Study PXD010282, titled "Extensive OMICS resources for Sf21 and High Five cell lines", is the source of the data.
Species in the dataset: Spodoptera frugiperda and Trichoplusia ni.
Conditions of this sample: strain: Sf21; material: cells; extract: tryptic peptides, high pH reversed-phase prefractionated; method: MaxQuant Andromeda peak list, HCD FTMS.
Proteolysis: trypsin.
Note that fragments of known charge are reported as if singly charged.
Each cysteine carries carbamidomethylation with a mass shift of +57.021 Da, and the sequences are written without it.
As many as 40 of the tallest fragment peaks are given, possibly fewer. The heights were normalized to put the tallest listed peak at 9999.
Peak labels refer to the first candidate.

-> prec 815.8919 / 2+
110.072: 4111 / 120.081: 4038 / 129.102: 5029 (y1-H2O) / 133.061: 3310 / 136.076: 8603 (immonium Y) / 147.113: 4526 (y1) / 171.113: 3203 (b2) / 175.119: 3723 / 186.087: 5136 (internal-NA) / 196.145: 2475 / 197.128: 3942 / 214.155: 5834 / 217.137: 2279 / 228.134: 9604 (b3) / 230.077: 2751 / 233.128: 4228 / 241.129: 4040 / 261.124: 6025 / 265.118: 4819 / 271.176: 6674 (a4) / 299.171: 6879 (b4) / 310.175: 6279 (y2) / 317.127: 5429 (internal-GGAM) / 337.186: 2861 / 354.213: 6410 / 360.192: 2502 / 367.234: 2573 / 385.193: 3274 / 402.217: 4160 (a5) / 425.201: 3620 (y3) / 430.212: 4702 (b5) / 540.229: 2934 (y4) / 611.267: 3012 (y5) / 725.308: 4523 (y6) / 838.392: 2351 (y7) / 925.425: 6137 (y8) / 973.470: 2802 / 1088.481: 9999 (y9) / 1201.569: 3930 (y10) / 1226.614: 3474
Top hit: LGGAMIYSLNADDYK (prob. 99%)
Mods: none
Formula: C72H111N17O24S
Monoisotopic mass: 1629.7709 Da
Precursor error: -1.0 ppm
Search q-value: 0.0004